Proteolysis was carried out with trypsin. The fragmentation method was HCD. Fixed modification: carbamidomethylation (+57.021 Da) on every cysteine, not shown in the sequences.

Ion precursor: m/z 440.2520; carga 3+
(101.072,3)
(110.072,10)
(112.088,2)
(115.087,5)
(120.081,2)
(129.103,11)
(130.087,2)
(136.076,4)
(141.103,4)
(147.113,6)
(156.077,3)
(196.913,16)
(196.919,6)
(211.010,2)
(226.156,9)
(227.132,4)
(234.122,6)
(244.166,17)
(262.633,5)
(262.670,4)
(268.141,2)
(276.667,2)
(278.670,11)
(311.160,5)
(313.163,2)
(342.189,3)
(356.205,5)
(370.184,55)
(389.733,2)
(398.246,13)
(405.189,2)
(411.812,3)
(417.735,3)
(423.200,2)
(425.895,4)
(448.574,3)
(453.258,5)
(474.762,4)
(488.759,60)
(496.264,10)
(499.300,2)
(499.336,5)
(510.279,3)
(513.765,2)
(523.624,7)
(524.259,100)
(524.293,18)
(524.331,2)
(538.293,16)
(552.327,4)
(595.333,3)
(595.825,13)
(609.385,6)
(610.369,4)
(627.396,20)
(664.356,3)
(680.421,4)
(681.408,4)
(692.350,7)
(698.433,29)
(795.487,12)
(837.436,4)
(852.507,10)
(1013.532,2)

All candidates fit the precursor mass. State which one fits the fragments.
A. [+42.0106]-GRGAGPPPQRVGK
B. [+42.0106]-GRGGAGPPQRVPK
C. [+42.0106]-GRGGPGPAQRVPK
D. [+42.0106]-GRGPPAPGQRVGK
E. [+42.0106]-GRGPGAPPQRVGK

Candidate C. b and y ions matched: 2 for A, 9 for B, 17 for C, 2 for D and 4 for E.

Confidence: 99%
Identified fragments:
101.072 → Q immonium
112.088 → R-NH3 immonium
129.103 → y1-H2O
130.087 → y1-NH3
147.113 → y1
226.156 → y2-H2O
234.122 → b5 2+
244.166 → y2
262.633 → b6 2+
311.160 → b7 2+
313.163 → b3
342.189 → a4
356.205 → int AQR
370.184 → b4
389.733 → y7-NH3 2+
398.246 → y7 2+
453.258 → int PAQR
488.759 → b10 2+
496.264 → a6
499.336 → y4
524.259 → b6
538.293 → b11 2+
552.327 → int PAQRV
610.369 → y5-NH3
627.396 → y5
664.356 → a8
681.408 → y6-NH3
692.350 → b8
698.433 → y6
795.487 → y7
852.507 → y8